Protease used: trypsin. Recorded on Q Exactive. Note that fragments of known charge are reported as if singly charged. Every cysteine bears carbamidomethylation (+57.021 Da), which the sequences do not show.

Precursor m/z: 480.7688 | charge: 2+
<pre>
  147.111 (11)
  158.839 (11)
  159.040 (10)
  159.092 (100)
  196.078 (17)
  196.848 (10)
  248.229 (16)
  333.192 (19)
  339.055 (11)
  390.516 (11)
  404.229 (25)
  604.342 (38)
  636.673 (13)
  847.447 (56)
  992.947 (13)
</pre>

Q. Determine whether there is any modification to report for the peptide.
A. No modification to report.

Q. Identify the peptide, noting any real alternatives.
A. LGWTVAWK
Confidence in the match: 0.99
Competing matches: -

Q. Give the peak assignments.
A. y1 147.111 | y2 333.192 | y3 404.229 | y5 604.342 | y7 847.447 | imm. W 159.092

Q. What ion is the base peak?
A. That's imm. W at m/z 159.092, in other words the immonium ion of tryptophan.

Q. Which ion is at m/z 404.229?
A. The signal at m/z 404.229 is annotated y3: the last 3 residues (AWK), charge 1+.